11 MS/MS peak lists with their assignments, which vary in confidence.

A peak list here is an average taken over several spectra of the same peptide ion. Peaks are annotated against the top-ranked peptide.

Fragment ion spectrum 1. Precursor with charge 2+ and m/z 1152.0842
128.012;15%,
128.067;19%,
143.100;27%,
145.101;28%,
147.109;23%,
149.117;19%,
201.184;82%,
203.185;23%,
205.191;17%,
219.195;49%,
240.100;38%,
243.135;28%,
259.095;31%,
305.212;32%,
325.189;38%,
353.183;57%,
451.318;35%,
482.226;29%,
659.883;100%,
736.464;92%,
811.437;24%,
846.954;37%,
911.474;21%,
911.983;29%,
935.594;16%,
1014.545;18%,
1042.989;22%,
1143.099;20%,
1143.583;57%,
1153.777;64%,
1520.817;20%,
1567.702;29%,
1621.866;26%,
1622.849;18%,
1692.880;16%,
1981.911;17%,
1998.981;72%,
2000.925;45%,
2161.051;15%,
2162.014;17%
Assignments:
- y1, 451.318
- y3, 736.464
- y5, 1014.545
- b11, 1567.702
- p-H2O^2, 1143.099
- p-NH3^2, 1143.583
- tag ion, 305.212
Likeliest peptide: [iTRAQ8plex]-Q[Gln->pyro-Glu]QIEEATSDYDREK[iTRAQ8plex]
Estimated probability: 60%
Alternatives: another sequence or form (prob. 40%)

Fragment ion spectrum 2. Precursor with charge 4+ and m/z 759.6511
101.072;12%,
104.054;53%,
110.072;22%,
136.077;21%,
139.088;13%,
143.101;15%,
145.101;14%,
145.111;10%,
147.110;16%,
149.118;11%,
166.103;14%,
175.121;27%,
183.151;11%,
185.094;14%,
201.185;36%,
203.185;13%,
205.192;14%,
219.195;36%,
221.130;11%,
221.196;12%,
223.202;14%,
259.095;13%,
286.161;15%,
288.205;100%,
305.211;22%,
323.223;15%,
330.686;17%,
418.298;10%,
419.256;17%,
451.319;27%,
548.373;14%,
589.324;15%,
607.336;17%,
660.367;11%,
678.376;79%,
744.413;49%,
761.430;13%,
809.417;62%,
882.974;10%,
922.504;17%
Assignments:
- y1, 175.121
- y2, 288.205
- y6, 744.413
- y10^2, 761.430
- y12^2, 882.974
- b1, 419.256
- b3, 607.336
- b4, 678.376
- b5, 809.417
- b6, 922.504
- b3-H2O, 589.324
- b4-H2O, 660.367
- immonium M, 104.054
- tag ion, 305.211
Likeliest peptide: [iTRAQ8plex]-NSTAMLTTFNEVN[Deamidated]MK[iTRAQ8plex]PIMDLR
Estimated probability: 80%
Alternatives: [iTRAQ8plex]-NSTAMLTTFN[Deamidated]EVNMK[iTRAQ8plex]PIMDLR (prob. 15%)
The doubt is over which residue is modified.
From protein: Dihydrolipoyllysine-residue succinyltransferase component of 2-oxoglutarate dehydrogenase complex (sucB, P0AFG6)
Organism: Escherichia coli

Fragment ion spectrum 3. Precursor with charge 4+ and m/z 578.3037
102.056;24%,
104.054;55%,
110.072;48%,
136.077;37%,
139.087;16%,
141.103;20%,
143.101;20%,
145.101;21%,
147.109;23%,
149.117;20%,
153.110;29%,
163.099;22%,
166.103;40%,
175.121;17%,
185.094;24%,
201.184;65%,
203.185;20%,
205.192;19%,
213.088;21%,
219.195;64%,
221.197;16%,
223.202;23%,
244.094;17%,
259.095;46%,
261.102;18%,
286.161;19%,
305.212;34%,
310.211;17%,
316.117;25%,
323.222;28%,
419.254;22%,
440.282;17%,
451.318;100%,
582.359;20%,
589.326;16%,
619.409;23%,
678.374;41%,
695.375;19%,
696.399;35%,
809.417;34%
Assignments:
- y1, 451.318
- y2, 582.359
- y3, 696.399
- b1, 419.254
- b4, 678.374
- b5, 809.417
- b3-H2O, 589.326
- immonium E, 102.056
- immonium M, 104.054
- tag ion, 305.212
Likeliest peptide: [iTRAQ8plex]-NSTAMLTTFN[Deamidated]EVNMK[iTRAQ8plex]
Estimated probability: 85%
Alternatives: another sequence or form (prob. 15%)
Monoisotopic mass: 2309.1857 Da
From protein: Dihydrolipoyllysine-residue succinyltransferase component of 2-oxoglutarate dehydrogenase complex (sucB, P0AFG6)
Organism: Escherichia coli

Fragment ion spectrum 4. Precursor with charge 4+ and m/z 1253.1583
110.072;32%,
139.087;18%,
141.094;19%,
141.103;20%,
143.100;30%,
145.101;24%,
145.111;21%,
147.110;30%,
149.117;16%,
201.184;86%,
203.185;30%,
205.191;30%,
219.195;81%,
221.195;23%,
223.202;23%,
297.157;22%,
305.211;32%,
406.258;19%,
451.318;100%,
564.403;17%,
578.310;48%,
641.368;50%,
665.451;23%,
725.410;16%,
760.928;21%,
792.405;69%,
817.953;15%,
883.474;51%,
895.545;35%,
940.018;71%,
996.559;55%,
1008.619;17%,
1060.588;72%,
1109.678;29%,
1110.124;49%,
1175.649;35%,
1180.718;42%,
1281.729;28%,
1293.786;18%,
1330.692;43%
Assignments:
- y1, 451.318
- y2, 564.403
- y3, 665.451
- y5, 895.545
- y6, 1008.619
- y7, 1109.678
- y8, 1180.718
- y9, 1293.786
- y21^2, 1330.692
- b1, 406.258
- b3, 578.310
- b5, 792.405
- b7, 1281.729
- b7^2, 641.368
- b9^2, 725.410
- b10^2, 760.928
- b12^2, 817.953
- b13^2, 883.474
- b14^2, 940.018
- b15^2, 996.559
- b16^2, 1060.588
- b17^2, 1110.124
- b18^2, 1175.649
- int(PAQ), 297.157
- immonium H, 110.072
- tag ion, 305.211
Likeliest peptide: [iTRAQ8plex]-TGDVDGK[iTRAQ8plex]PAAGGMLLQVMPAQNAQQDDFDHLATLTETIK[iTRAQ8plex]
Estimated probability: 99%
Monoisotopic mass: 5008.6042 Da
From protein: 33 kDa chaperonin (hslO, P0A6Y5)
Organism: Escherichia coli

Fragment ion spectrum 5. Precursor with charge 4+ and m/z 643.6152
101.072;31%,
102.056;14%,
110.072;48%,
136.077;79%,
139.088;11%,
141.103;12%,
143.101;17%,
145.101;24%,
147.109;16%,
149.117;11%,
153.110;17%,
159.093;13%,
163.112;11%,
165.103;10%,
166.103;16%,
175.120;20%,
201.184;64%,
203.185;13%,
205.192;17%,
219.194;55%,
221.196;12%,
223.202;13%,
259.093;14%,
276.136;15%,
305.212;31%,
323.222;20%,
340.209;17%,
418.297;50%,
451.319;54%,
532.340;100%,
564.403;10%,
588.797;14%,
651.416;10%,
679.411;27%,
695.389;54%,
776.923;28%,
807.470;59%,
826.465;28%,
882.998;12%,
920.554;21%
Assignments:
- y1, 451.319
- y2, 564.403
- y9^2, 695.389
- y10^2, 776.923
- y11^2, 826.465
- y12^2, 882.998
- b1, 418.297
- b2, 532.340
- b3, 679.411
- b4, 807.470
- b5, 920.554
- a3, 651.416
- int(FQ), 276.136
- immonium Q, 101.072
- immonium Y, 136.077
- tag ion, 305.212
Likeliest peptide: [iTRAQ8plex]-LNFQIVYPNDRDDLLK[iTRAQ8plex]
Estimated probability: 99%
Monoisotopic mass: 2570.4318 Da
From protein: Inducible lysine decarboxylase (cadA, P0A9H3)
Organism: Escherichia coli

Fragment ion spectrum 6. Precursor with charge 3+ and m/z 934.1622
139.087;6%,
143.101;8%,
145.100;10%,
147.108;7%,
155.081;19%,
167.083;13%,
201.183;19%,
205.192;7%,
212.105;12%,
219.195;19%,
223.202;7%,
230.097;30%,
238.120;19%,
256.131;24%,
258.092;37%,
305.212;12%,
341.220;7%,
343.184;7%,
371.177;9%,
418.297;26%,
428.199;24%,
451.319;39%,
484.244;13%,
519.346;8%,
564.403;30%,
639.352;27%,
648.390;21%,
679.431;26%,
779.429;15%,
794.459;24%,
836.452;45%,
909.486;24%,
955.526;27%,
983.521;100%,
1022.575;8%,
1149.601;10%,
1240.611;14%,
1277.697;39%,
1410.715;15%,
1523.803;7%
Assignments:
- y1, 451.319
- y2, 564.403
- y3, 679.431
- y4, 794.459
- y5, 909.486
- y6, 1022.575
- y9, 1277.697
- y9^2, 639.352
- b1, 418.297
- b2, 519.346
- b3, 648.390
- b4, 779.429
- b5, 836.452
- b6, 983.521
- b8, 1240.611
- b10, 1410.715
- b11, 1523.803
- a6, 955.526
- int(PG), 155.081
- int(PC[Carbamidomethyl]-CO), 230.097
- int(PGT-H2O), 238.120
- int(PGT), 256.131
- int(PC[Carbamidomethyl]), 258.092
- int(PC[Carbamidomethyl]I), 371.177
- int(PC[Carbamidomethyl]IG), 428.199
- int(PGTID), 484.244
- tag ion, 305.212
Likeliest peptide: [iTRAQ8plex]-LTEMGFPC[Carbamidomethyl]IGLPGTIDN[Deamidated]DIK[iTRAQ8plex]
Estimated probability: 99%
Monoisotopic mass: 2799.4648 Da
From protein: ATP-dependent 6-phosphofructokinase isozyme 1 (pfkA, P0A796)
Organism: Escherichia coli

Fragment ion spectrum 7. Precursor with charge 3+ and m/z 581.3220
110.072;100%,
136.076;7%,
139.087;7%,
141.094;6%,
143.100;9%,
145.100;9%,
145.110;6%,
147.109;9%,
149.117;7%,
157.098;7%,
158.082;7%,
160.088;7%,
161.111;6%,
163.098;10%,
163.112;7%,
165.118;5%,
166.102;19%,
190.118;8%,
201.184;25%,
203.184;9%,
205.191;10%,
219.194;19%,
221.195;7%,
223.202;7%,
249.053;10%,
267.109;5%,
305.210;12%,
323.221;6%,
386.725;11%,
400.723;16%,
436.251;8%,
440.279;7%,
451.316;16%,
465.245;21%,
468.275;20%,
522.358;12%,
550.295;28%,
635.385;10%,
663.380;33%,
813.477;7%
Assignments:
- y1, 451.316
- y2, 522.358
- y4, 813.477
- b1, 436.251
- b2, 550.295
- b3, 663.380
- b4^2, 400.723
- b5^2, 465.245
- a3, 635.385
- int(HE), 267.109
- immonium H, 110.072
- immonium Y, 136.076
- tag ion, 305.210
Likeliest peptide: [iTRAQ8plex]-MNLHEYQAK[iTRAQ8plex]
Estimated probability: 99%
Monoisotopic mass: 1740.9442 Da
From protein: Succinate--CoA ligase [ADP-forming] subunit beta (sucC, P0A836)
Organism: Escherichia coli

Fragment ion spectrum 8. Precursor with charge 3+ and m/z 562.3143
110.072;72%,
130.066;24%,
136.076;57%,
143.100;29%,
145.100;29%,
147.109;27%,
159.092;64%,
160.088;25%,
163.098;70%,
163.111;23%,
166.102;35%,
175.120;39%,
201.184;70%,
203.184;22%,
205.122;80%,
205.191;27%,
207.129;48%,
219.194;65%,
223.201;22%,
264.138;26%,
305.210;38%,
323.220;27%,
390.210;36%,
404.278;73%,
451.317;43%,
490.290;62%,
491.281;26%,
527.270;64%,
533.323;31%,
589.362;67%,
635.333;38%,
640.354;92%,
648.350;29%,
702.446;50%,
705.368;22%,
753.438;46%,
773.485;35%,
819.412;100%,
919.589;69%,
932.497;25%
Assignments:
- y1, 175.120
- y3, 390.210
- y4, 527.270
- y4^2, 264.138
- y5, 640.354
- y6, 753.438
- b1, 404.278
- b2, 533.323
- b3, 648.350
- b4, 705.368
- b5, 819.412
- b6, 932.497
- immonium H, 110.072
- tag ion, 305.210
Likeliest peptide: [iTRAQ8plex]-VEN[Deamidated]GNIILHTNR
Estimated probability: 99%
Monoisotopic mass: 1683.9211 Da
From protein: Thioredoxin reductase (trxB, P0A9P4)
Organism: Escherichia coli

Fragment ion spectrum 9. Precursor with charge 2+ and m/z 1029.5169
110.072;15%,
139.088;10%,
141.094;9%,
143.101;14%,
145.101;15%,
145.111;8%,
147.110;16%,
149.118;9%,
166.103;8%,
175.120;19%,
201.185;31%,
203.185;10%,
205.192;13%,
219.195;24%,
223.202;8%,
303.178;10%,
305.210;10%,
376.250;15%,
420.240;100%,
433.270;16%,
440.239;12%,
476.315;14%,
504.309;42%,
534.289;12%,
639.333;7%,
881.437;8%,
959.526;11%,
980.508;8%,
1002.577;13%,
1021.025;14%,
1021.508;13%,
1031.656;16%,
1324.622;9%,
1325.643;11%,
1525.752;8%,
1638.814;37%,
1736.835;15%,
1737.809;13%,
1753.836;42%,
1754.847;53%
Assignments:
- y1, 175.120
- y2, 303.178
- y3, 440.239
- y5, 639.333
- y7, 881.437
- y8, 980.508
- y11, 1324.622
- y14, 1638.814
- b1, 420.240
- b2, 534.289
- p-NH3^2, 1021.025
- immonium H, 110.072
- tag ion, 305.210
- y11+i, 1325.643
Likeliest peptide: [iTRAQ8plex]-N[Deamidated]NSLSQEVQNAQHQR
Estimated probability: 99%
Monoisotopic mass: 2057.0193 Da
From protein: Cell division protein ZapB (zapB, P0AF36)
Organism: Escherichia coli

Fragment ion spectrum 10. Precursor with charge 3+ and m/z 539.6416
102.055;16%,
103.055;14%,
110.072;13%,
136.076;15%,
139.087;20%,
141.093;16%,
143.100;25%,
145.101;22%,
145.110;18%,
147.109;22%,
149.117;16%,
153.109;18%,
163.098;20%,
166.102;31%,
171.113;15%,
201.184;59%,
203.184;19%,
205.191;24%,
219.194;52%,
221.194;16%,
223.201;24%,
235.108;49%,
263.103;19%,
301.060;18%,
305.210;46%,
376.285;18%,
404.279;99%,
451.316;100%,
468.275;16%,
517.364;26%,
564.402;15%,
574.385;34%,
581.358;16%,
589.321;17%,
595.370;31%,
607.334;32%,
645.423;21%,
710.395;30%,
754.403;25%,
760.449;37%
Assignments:
- y1, 451.316
- y3, 595.370
- y4, 710.395
- b1, 404.279
- b2, 517.364
- b3, 574.385
- b4, 645.423
- b5, 760.449
- a1, 376.285
- tag ion, 305.210
Likeliest peptide: [iTRAQ8plex]-VLGAN[Deamidated]FDGSK[iTRAQ8plex]
Estimated probability: 99%
Monoisotopic mass: 1615.9031 Da
From protein: Catalase-peroxidase (katG, P13029)
Organism: Escherichia coli

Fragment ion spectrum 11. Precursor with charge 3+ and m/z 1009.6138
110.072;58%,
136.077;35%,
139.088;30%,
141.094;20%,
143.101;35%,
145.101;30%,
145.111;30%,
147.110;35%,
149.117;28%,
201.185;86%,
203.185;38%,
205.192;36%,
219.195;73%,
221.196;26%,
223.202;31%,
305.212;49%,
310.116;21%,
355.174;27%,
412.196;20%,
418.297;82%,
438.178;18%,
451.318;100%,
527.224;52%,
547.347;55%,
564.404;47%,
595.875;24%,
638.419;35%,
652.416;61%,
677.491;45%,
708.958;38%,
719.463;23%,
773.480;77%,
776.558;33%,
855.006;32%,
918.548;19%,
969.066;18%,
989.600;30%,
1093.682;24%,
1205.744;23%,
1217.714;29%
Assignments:
- y1, 451.318
- y2, 564.404
- y3, 677.491
- y4, 776.558
- y8, 1205.744
- b1, 418.297
- b4, 1093.682
- b4^2, 547.347
- b5^2, 595.875
- b6^2, 652.416
- b7^2, 708.958
- b8^2, 773.480
- b9^2, 855.006
- b11^2, 969.066
- immonium Y, 136.077
- tag ion, 305.212
Likeliest peptide: [iTRAQ8plex]-LNK[iTRAQ8plex]EPIIEYLN[Deamidated]SNIVLLK[iTRAQ8plex]
Estimated probability: 85%
Alternatives: [iTRAQ8plex]-LNK[iTRAQ8plex]EPIIEYLNSN[Deamidated]IVLLK[iTRAQ8plex] (prob. 15%)
The doubt is over which residue is modified.
Monoisotopic mass: 3025.8195 Da
From protein: Aconitate hydratase B (acnB, P36683)
Organism: Escherichia coli

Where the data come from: Sample source (organism): Escherichia coli. Precursors were fragmented using HCD.